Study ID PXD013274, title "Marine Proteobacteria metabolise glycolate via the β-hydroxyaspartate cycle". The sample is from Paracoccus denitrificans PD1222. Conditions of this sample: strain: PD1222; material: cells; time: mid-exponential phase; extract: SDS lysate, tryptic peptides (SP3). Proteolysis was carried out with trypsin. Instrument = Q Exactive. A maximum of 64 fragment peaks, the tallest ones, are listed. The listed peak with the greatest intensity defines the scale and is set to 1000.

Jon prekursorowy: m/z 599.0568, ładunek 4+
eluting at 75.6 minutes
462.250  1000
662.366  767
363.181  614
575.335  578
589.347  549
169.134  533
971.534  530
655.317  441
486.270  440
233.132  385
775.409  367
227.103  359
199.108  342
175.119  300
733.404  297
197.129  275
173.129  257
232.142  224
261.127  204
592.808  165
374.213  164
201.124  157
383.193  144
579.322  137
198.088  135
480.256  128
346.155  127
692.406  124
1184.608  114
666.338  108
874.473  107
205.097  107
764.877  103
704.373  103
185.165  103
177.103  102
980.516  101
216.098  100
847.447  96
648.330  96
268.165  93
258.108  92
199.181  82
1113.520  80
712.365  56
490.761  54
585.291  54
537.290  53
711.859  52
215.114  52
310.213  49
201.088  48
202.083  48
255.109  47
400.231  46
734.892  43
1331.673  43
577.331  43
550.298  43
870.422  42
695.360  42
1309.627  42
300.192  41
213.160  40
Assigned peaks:
* 173.129 = internal LS-CO
* 175.119 = y1
* 177.103 = internal FG-CO
* 185.165 = internal VL-CO
* 198.088 = internal TN-H2O
* 201.124 = internal LS
* 202.083 = internal SN
* 205.097 = internal FG
* 213.160 = internal VL
* 215.114 = y2-NH3
* 216.098 = internal TN
* 232.142 = y2
* 300.192 = internal VLS
* 346.155 = y3-NH3
* 363.181 = y3
* 462.250 = y4
* 480.256 = b4
* 490.761 = b9++
* 575.335 = y5
* 579.322 = b5
* 592.808 = b11++
* 662.366 = y6
* 666.338 = b12++
* 692.406 = b6
* 733.404 = y7
* 764.877 = b15-H2O++
* 847.447 = y8
* 980.516 = b9
* 1184.608 = b11
* 1331.673 = b12
Suggested sequence: KVDHVLSNSFGFGGTNASLVMGR, firm
Chemical formula: C104H165N31O32S
Error: +1.0 ppm
Intensity explained: 51%
Backbone bonds with an ion: 14 of 22
Source protein: 3-oxoacyl-[acyl-carrier-protein] synthase 2 (Pden_2904, A1B644)
Measured neutral mass: 2392.198 Da